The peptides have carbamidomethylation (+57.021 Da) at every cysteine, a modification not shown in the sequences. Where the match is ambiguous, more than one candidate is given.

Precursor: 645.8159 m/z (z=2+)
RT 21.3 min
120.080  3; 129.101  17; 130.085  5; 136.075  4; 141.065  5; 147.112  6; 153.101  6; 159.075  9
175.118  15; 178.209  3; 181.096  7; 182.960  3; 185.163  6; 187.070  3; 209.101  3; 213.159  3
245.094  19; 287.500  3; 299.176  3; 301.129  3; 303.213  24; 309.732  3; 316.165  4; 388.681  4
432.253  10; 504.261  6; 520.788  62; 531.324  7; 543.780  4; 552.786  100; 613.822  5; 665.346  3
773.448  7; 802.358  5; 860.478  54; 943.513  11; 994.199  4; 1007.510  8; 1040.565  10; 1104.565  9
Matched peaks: [(175.118, "y1 +R"), (303.213, "y2 +K"), (432.253, "y3 +E"), (531.324, "y4 +V"), (773.448, "y6 +EL"), (860.478, "y7 +S"), (1007.510, "y8 +M[Oxidation]"), (504.261, "y8++"), (1104.565, "y9 +P"), (552.786, "y9++"), (187.070, "b2 +GE"), (943.513, "y8-CH4SO"), (1040.565, "y9-CH4SO"), (520.788, "y9-CH4SO++"), (543.780, "y9-H2O++"), (159.075, "a2"), (613.822, "p-CH4SO++"), (185.163, "internal-LV-CO"), (213.159, "internal-LV"), (245.094, "internal-PM[Oxidation]")]
First choice: GEPM[Oxidation]SELVEKR
Assignment confidence: confident, 99%
Elemental formula: C53H91N15O20S; Calculated mass: 1289.6286 Da; Precursor mass error: -8.8 ppm; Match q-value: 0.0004; Protein's organism: Flavobacterium johnsoniae; Precursor neutral mass: 1289.617 Da; Residues the ladder does not order: G1-E2, E6-L7

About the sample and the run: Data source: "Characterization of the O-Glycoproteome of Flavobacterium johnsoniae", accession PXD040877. Derived from Flavobacterium johnsoniae UW101. The sample was digested using trypsin. The data come from Orbitrap Fusion Lumos.